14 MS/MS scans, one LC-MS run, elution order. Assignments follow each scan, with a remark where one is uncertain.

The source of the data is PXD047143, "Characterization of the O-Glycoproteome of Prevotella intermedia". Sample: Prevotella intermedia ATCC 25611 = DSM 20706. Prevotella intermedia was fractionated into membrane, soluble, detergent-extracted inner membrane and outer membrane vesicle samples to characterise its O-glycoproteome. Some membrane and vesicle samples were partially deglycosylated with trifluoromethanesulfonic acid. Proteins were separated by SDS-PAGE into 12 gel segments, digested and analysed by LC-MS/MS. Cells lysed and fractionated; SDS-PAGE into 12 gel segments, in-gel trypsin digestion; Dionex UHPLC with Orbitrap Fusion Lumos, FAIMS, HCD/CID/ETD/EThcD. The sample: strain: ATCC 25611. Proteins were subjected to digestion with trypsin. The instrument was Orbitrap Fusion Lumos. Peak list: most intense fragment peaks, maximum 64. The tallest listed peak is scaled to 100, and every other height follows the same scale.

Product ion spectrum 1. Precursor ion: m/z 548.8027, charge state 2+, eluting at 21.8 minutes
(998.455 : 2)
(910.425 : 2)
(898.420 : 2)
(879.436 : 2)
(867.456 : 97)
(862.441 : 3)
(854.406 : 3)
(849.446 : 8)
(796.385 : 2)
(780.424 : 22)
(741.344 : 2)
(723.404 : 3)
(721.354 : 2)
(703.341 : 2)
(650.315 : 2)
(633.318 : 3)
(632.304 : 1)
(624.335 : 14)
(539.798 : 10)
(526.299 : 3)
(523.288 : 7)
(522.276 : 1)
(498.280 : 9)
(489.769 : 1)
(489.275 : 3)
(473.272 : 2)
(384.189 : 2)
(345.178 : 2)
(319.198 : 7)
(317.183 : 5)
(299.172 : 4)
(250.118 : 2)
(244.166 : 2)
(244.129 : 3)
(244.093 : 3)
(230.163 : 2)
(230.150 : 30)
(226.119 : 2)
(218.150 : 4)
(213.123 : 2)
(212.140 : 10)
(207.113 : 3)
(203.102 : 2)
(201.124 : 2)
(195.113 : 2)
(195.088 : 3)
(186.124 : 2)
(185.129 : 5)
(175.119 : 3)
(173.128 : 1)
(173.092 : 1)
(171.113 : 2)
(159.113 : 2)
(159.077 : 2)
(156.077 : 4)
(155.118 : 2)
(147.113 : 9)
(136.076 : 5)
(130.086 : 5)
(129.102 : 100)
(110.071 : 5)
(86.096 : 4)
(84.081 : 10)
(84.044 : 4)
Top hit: TKSGVTGFTAK - very strong
Identified fragments: y1-H2O at 129.102, y9 at 867.456, b2 at 230.150, y8 at 780.424, y6 at 624.335, b2-H2O at 212.140, precursor-H2O++ at 539.798, Imm-K-NH3 at 84.081, y1 at 147.113, y10++ at 498.280, y9-H2O at 849.446, y3 at 319.198, y5 at 523.288, b3 at 317.183, y1-NH3 at 130.086, y2 at 218.150, b3-H2O at 299.172, y7 at 723.404, internal SGV at 244.129, y10-H2O++ at 489.275, internal TG at 159.077, b2-NH3 at 213.123, y2-NH3 at 201.124, internal SGV-H2O at 226.119, b5 at 473.272, internal SGVT at 345.178, y10-NH3++ at 489.769, internal TA at 173.092

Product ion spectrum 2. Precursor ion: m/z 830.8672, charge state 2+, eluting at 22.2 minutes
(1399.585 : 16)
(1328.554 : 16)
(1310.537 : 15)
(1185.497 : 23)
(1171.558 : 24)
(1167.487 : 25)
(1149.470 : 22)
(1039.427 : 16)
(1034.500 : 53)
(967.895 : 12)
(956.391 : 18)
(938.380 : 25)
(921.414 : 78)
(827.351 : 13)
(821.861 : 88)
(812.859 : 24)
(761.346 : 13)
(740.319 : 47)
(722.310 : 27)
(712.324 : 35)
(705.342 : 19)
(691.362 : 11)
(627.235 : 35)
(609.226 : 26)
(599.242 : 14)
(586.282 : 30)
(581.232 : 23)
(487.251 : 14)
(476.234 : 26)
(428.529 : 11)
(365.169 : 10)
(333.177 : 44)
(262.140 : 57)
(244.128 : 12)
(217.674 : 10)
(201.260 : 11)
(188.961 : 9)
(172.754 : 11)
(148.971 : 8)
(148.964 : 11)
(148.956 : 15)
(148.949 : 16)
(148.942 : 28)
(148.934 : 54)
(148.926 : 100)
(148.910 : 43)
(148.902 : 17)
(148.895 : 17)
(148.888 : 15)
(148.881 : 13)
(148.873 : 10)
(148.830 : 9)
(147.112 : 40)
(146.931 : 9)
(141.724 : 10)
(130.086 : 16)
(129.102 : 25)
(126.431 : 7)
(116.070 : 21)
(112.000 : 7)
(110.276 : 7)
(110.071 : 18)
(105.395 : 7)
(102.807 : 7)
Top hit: EGSTDHLSETQE(me)ADK - strong
Identified fragments: precursor-H2O++ at 821.861, y8 at 921.414, y2 at 262.140, y9 at 1034.500, b7 at 740.319, y3 at 333.177, y1 at 147.112, a7 at 712.324, b6 at 627.235, y10++ at 586.282, b7-H2O at 722.310, b6-H2O at 609.226, y4 at 476.234, y1-H2O at 129.102, b9-H2O at 938.380, b11-H2O at 1167.487, y10 at 1171.558, b11 at 1185.497, y6 at 705.342, b9 at 956.391, Imm-H at 110.071, y1-NH3 at 130.086, b12 at 1328.554, b13 at 1399.585, b10-H2O at 1039.427, b12-H2O at 1310.537, a6 at 599.242, b8 at 827.351, y2-H2O at 244.128

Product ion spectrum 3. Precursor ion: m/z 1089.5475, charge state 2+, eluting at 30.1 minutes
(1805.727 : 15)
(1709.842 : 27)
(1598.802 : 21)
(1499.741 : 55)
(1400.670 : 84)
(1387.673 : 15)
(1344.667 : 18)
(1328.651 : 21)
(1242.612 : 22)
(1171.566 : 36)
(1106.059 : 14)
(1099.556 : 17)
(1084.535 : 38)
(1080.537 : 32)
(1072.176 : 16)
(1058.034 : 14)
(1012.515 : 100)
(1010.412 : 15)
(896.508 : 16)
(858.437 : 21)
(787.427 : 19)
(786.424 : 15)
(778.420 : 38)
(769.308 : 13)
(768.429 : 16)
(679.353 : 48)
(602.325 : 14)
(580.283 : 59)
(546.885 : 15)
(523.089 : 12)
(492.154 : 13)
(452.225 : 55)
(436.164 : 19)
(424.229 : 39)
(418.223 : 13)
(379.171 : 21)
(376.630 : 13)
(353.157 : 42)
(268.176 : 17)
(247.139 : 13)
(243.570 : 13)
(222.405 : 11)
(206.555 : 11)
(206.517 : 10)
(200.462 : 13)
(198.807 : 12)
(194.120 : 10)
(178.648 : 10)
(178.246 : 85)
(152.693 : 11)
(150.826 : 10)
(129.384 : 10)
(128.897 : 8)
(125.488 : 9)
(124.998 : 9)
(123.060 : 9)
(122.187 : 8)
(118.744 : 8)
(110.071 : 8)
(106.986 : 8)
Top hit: AGSHVQVVGTASPEGGAE(me)LNQR - very weak
Identified fragments: y14 at 1400.670, b6 at 580.283, y15 at 1499.741, b5 at 452.225, b7 at 679.353, b4 at 353.157, a5 at 424.229, b8 at 778.420, y10 at 1084.535, y11 at 1171.566, precursor-H2O++ at 1080.537, y17-NH3 at 1709.842, y12 at 1242.612, y16 at 1598.802, y8 at 858.437, Imm-H at 110.071

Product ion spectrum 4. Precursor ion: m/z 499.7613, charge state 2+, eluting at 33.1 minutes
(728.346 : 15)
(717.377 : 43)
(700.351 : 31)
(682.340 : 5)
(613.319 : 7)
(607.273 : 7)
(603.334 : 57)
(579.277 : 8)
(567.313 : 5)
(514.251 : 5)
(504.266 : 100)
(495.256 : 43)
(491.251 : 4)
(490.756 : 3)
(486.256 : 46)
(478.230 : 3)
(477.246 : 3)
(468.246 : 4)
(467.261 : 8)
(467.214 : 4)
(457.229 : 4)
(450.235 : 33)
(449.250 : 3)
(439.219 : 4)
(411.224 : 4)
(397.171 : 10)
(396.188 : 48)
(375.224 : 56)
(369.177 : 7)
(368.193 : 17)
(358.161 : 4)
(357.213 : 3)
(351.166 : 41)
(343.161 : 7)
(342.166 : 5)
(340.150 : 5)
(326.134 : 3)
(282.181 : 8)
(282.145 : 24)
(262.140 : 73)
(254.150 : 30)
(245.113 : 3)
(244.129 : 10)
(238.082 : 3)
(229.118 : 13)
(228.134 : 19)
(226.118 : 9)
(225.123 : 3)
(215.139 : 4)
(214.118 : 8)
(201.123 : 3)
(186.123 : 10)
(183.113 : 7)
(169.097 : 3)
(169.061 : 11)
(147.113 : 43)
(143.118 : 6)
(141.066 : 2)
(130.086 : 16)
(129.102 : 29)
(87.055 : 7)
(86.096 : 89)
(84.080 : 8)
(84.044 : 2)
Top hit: (pyro)-EGLNVELDK - moderate
Identified fragments: y4 at 504.266, Imm-L/I at 86.096, y2 at 262.140, y5 at 603.334, y3 at 375.224, b4 at 396.188, y4-H2O at 486.256, y1 at 147.113, b5 at 495.256, y6 at 717.377, y6-NH3 at 700.351, a3 at 254.150, y1-H2O at 129.102, b3 at 282.145, internal LN at 228.134, a4 at 368.193, y1-NH3 at 130.086, internal VE at 229.118, b2 at 169.061, internal NV-CO at 186.123, y2-H2O at 244.129, internal NV at 214.118, Imm-K-NH3 at 84.080, a5 at 467.261, Imm-N at 87.055, internal NVE at 343.161, b6-NH3 at 607.273, internal ELD-H2O at 340.150, precursor-NH3++ at 491.251, internal VELD at 457.229, internal ELD at 358.161, y2-NH3 at 245.113, internal VE-CO at 201.123, b5-NH3 at 478.230, y3-H2O at 357.213, b5-H2O at 477.246, precursor-H2O++ at 490.756, a2 at 141.066, a1 at 84.044

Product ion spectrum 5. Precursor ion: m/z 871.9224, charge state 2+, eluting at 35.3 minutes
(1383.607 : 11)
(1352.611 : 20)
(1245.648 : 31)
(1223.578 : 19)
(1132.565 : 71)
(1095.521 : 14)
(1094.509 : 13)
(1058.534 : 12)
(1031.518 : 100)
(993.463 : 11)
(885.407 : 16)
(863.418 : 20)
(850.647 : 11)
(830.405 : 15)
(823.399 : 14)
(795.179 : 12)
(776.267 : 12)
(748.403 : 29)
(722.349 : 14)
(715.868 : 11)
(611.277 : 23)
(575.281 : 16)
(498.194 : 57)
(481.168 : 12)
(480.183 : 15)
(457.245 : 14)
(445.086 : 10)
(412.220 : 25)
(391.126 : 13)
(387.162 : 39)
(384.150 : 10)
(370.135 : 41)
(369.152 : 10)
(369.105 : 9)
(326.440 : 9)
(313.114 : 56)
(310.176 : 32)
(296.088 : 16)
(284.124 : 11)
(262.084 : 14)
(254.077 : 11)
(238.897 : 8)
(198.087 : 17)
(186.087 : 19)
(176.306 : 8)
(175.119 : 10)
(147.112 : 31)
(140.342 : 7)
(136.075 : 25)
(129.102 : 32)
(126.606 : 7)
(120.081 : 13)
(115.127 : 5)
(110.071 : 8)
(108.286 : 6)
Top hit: (+26)-NGDGQITPADKYFYK - strong
Identified fragments: y8 at 1031.518, y9 at 1132.565, b5 at 498.194, b3 at 313.114, b4 at 370.135, y2 at 310.176, y1-H2O at 129.102, y1 at 147.112, y10 at 1245.648, y5 at 748.403, Imm-Y at 136.075, internal PADK at 412.220, b6 at 611.277, internal GQ at 186.087, b2 at 198.087, b3-NH3 at 296.088, internal PADKY at 575.281, b5-H2O at 480.183, internal PADKYF at 722.349, y3 at 457.245, Imm-F at 120.081, b5-NH3 at 481.168, internal PAD at 284.124, y12++ at 715.868

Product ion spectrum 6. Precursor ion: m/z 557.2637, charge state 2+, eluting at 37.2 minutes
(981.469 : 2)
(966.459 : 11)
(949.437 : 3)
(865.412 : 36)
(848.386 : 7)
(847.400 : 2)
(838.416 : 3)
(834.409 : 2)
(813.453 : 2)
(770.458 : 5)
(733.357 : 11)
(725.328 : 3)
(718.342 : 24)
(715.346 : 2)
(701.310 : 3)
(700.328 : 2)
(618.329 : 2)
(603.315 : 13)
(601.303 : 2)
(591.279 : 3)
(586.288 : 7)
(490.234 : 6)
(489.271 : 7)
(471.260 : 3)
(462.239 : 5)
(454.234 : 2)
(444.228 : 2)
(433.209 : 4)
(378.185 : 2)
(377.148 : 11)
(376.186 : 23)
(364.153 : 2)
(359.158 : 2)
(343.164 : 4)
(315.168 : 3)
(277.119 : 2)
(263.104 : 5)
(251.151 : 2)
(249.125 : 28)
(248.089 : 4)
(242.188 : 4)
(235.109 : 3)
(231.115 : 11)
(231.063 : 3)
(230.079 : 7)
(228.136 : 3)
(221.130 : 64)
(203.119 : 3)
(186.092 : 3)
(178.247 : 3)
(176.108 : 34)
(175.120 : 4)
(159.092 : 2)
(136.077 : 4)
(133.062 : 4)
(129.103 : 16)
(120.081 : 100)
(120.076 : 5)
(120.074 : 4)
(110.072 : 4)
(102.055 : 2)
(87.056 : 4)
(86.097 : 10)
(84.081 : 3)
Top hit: FTFDNLKDN - very strong
Identified fragments: Imm-F at 120.081, a2 at 221.130, y7 at 865.412, b2 at 249.125, y6 at 718.342, y3 at 376.186, y5 at 603.315, internal FDN at 377.148, b2-H2O at 231.115, y8 at 966.459, Imm-L/I at 86.097, y7-NH3 at 848.386, y2-H2O at 230.079, y5-NH3 at 586.288, y4 at 489.271, internal FDNL at 490.234, internal FD at 263.104, internal DNL at 343.164, Imm-N at 87.056, y7++ at 433.209, y2 at 248.089, internal LK at 242.188, y1 at 133.062, y4-H2O at 471.260, internal NL at 228.136, y8-NH3 at 949.437, Imm-K-NH3 at 84.081, y2-NH3 at 231.063, internal FD-CO at 235.109, y6-NH3 at 701.310, b3-H2O at 378.185, y7-H2O at 847.400, y3-NH3 at 359.158, y6-H2O at 700.328, internal TFD at 364.153, b8 at 981.469

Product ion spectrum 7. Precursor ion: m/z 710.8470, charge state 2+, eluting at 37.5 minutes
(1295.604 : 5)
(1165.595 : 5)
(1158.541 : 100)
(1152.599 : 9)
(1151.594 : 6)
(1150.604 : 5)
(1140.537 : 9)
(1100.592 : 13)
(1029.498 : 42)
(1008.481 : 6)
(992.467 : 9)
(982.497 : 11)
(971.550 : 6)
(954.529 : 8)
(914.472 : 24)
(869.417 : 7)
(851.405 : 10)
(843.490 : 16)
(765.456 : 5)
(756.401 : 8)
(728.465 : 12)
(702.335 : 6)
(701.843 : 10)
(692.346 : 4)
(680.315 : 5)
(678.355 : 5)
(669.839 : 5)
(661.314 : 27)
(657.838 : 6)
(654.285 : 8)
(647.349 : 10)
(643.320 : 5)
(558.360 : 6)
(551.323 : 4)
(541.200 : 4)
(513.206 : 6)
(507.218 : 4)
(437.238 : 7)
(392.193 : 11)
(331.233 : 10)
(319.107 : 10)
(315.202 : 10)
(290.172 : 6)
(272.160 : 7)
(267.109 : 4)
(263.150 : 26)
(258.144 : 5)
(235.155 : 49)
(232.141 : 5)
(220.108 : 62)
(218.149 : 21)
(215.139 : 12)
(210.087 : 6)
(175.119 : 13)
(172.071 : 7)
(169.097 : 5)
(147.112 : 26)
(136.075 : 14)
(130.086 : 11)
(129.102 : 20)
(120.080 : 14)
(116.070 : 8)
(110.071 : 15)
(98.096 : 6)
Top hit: (+26)-VHEDGTITFGYR - moderate
Identified fragments: y10 at 1158.541, a2 at 235.155, y9 at 1029.498, b2 at 263.150, y8 at 914.472, Imm-H at 110.071, Imm-F at 120.080, Imm-Y at 136.075, y1 at 175.119, internal TI at 215.139, b3 at 392.193, precursor-H2O++ at 701.843, y10-H2O at 1140.537, y6 at 756.401, internal GTI at 272.160, precursor-NH3++ at 702.335, b9-H2O at 1008.481, a1 at 98.096, y11 at 1295.604, y5 at 643.320, b4 at 507.218, internal HE at 267.109

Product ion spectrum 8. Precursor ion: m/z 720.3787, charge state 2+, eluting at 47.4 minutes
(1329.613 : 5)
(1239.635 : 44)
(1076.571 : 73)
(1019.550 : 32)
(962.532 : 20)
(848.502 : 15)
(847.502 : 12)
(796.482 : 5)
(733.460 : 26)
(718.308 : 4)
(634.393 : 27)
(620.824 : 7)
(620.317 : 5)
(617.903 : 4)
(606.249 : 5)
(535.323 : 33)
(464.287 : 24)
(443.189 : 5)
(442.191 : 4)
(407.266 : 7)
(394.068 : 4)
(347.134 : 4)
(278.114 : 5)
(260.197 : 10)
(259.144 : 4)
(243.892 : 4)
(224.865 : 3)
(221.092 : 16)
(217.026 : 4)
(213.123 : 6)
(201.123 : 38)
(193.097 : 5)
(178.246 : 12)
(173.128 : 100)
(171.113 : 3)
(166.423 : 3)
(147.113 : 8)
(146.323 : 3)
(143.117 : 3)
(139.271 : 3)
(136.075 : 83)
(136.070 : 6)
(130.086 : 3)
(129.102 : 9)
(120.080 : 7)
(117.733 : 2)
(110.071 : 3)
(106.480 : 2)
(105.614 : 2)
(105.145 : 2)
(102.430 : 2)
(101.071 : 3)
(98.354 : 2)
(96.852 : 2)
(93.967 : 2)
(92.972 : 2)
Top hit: SIYGGN(deam)NVVAGFIK - moderate / SIYGGNN(deam)VVAGFIK - very weak
The fragments leave the site open.
Identified fragments (best match): a2 at 173.128, Imm-Y at 136.075, y11 at 1076.571, y12 at 1239.635, b2 at 201.123, y5 at 535.323, y10 at 1019.550, y6 at 634.393, y7 at 733.460, y4 at 464.287, y9 at 962.532, internal YG at 221.092, y8 at 847.502, y2 at 260.197, y1-H2O at 129.102, y1 at 147.113, y3 at 407.266, y12++ M+1 at 620.824, Imm-F at 120.080, y12++ at 620.317, internal YG-CO at 193.097, internal YGG at 278.114, y1-NH3 at 130.086, internal VA-CO at 143.117, internal VA at 171.113

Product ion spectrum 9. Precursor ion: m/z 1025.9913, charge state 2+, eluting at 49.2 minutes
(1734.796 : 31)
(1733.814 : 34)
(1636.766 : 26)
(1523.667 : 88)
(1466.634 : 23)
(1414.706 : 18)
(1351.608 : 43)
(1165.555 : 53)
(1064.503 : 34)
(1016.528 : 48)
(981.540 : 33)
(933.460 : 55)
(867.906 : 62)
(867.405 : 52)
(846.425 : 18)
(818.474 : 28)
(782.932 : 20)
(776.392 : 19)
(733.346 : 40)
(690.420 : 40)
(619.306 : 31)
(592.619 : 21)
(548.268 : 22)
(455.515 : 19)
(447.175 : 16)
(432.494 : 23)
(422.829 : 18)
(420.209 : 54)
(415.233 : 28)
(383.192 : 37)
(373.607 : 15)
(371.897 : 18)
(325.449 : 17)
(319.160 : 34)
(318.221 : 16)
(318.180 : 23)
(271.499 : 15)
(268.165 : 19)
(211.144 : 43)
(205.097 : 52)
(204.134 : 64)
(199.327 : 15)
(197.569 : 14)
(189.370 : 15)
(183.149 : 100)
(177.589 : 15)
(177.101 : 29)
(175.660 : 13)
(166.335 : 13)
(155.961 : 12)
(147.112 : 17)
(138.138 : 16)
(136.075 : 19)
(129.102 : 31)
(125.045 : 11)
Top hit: GFLPIGDGETMSLNAQTN(deam)GK - very strong
Identified fragments: internal LP-CO at 183.149, y15 at 1523.667, y2 at 204.134, y17++ M+1 at 867.906, y9 at 933.460, y4 at 420.209, y11 at 1165.555, y17++ at 867.405, b2 at 205.097, y13 at 1351.608, internal LP at 211.144, y7 at 733.346, internal PIGD at 383.192, y10 at 1064.503, y3 at 319.160, y17 at 1733.814, y6 at 619.306, y1-H2O at 129.102, a2 at 177.101, b4 at 415.233, y16 at 1636.766, b3 at 318.180, y14 at 1466.634, y5 at 548.268, internal PIG at 268.165, y8 at 846.425, y1 at 147.112

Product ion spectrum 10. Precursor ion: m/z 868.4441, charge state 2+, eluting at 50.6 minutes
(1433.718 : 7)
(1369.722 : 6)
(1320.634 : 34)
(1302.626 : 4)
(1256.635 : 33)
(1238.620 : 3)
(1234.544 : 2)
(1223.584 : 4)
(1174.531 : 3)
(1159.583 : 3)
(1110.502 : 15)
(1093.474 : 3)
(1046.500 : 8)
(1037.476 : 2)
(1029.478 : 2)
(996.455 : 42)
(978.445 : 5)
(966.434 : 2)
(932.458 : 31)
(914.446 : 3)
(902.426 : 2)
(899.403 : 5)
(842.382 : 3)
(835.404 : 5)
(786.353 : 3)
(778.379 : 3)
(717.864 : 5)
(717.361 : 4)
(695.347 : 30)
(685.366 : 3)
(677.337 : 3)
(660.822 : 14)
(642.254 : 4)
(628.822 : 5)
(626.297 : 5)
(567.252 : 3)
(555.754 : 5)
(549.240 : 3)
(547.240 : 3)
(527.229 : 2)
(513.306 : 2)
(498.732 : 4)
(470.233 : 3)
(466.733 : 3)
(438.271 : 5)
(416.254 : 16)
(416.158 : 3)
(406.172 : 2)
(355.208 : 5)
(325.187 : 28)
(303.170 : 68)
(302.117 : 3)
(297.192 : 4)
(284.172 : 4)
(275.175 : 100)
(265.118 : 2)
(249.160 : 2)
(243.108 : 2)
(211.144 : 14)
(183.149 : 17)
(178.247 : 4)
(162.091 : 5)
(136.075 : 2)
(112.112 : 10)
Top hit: (+26)-YILPINPGM(ox)PQDAHK - strong
Identified fragments: a2 at 275.175, b2 at 303.170, y9 at 996.455, y12 at 1320.634, y12-CH4SO at 1256.635, y9-CH4SO at 932.458, y6 at 695.347, internal PIN at 325.187, internal LP-CO at 183.149, b3 at 416.254, y10 at 1110.502, y12++ at 660.822, internal LP at 211.144, y10-CH4SO at 1046.500, y13 at 1433.718, y13-CH4SO at 1369.722, y3 at 355.208, y12-CH4SO++ at 628.822, y10++ at 555.754, internal PINPGM(ox) at 626.297, a1 at 162.091, y13++ M+1 at 717.864, y8 at 899.403, y9-H2O at 978.445, y8-CH4SO at 835.404, internal LPIN at 438.271, y13++ at 717.361, y9++ at 498.732, internal PGM(ox)PQD at 642.254, y11 at 1223.584, y12-H2O at 1302.626, y2 at 284.172, y13-CH4SO++ at 685.366, internal PGM(ox) at 302.117, internal NPGM(ox) at 416.158, internal PQDAH at 549.240, y7-CH4SO at 778.379, y6-H2O at 677.337, y7 at 842.382, y10-NH3 at 1093.474, y4 at 470.233, y9-CH4SO++ at 466.733, y10-NH3++ at 547.240, y11-CH4SO at 1159.583, b4 at 513.306, internal PGM(ox)PQ at 527.229, Imm-Y at 136.075

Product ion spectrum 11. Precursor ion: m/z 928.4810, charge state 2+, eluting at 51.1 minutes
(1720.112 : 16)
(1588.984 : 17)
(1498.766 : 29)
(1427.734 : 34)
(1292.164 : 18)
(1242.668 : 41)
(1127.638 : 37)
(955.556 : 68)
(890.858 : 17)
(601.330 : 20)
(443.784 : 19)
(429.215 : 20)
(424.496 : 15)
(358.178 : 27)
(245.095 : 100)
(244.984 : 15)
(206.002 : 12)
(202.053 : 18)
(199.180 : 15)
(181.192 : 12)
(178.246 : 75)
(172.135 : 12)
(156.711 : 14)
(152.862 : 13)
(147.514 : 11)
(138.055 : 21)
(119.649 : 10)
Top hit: (ac)-AMIANADATPLTLLNER - very weak
Identified fragments: b2 at 245.095, y8 at 955.556, y11 at 1242.668, y10 at 1127.638, y13 at 1427.734, b3 at 358.178, b4 at 429.215

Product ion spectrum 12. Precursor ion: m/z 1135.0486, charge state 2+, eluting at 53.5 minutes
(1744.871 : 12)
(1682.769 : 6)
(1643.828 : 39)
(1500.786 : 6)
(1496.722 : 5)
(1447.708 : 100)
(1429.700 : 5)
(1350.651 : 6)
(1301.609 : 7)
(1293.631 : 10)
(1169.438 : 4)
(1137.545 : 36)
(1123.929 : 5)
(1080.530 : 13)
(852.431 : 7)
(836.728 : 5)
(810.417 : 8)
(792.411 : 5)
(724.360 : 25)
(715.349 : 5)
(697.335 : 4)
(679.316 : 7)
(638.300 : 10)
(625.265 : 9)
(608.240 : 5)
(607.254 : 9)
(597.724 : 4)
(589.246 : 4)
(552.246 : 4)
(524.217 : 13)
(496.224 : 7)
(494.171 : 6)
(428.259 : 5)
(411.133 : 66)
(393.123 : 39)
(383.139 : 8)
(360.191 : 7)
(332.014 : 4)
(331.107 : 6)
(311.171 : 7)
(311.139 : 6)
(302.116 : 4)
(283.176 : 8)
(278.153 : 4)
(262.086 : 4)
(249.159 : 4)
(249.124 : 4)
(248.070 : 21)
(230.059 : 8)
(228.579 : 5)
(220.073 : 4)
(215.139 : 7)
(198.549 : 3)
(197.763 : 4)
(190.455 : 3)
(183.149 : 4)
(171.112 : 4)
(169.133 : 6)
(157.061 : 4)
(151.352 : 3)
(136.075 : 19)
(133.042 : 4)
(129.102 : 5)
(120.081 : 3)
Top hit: C(cam)SYITPVPGGVGPMTIC(cam)SLMK as its M+1 isotope - very strong
Identified fragments: y14 at 1447.708, b3 at 411.133, b3-H2O at 393.123, y16 at 1643.828, y10 at 1137.545, y14++ at 724.360, b2 at 248.070, Imm-Y at 136.075, b4 at 524.217, y9 at 1080.530, y17 at 1744.871, y12 at 1293.631, y5 at 638.300, b5-H2O at 607.254, b5 at 625.265, b2-H2O at 230.059, a3 at 383.139, y7 at 852.431, internal IT at 215.139, internal VPGG at 311.171, a4 at 496.224, y13 at 1350.651, y14-H2O at 1429.700, y14-H2O++ at 715.349, y1-H2O at 129.102, y2 at 278.153, a1 at 133.042, a2 at 220.073

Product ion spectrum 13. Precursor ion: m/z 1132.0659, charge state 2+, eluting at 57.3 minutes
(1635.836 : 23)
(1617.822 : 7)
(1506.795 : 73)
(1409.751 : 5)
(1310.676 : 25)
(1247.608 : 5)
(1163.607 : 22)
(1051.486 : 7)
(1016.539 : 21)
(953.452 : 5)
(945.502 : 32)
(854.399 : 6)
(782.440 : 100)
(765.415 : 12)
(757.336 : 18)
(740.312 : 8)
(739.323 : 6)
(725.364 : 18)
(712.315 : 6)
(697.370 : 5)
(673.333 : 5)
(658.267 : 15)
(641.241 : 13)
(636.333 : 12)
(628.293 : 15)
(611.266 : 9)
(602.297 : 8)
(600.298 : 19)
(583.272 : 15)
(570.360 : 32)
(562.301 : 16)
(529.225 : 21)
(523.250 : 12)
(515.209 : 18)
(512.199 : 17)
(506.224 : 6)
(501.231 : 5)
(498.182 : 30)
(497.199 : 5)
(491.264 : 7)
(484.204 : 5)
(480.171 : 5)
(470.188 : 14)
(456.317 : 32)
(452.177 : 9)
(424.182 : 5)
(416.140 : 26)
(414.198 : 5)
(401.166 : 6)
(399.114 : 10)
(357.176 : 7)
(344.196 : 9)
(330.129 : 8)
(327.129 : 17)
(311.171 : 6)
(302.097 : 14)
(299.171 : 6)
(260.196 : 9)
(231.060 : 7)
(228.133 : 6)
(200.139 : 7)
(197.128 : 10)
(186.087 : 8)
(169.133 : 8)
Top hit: VN(deam)DANIEPVFFAYPDNPVLK - strong
Identified fragments: y7 at 782.440, y13 at 1506.795, y4 at 456.317, y5 at 570.360, y8 at 945.502, b5-NH3 at 498.182, internal N(deam)DAN at 416.140, y11 at 1310.676, y14 at 1635.836, y10 at 1163.607, y9 at 1016.539, a6 at 600.298, b5 at 515.209, internal PVFFAY at 725.364, b7 at 757.336, internal PDN at 327.129, internal PVFFA at 562.301, b6 at 628.293, internal N(deam)DA at 302.097, internal PDNPV at 523.250, y7-NH3 at 765.415, internal PDNPVL at 636.333, internal PV at 197.128, internal PVF at 344.196, b6-NH3 at 611.266, y2 at 260.196, b7-NH3 at 740.312, internal PV-CO at 169.133, b3 at 330.129, internal AN at 186.087, internal PVFF at 491.264, internal NIE at 357.176, internal N(deam)D at 231.060, y14-H2O at 1617.822, internal NI-CO at 200.139, b4 at 401.166, b7-H2O at 739.323, internal ANI at 299.171, internal NPV at 311.171, internal NI at 228.133, y12 at 1409.751, internal DANI at 414.198, internal PDNP at 424.182, b9 at 953.452, b5-H2O at 497.199

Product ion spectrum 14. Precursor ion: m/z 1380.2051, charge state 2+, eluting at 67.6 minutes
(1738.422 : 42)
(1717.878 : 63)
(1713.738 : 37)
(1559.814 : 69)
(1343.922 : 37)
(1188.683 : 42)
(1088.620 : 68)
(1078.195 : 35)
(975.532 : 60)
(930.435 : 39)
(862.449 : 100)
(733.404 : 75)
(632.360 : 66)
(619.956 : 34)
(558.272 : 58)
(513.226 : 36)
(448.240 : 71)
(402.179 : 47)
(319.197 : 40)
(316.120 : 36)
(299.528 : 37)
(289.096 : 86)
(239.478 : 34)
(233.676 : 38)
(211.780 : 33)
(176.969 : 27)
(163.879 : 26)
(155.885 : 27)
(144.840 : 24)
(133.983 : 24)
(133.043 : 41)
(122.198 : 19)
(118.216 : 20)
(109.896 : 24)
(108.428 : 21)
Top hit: none found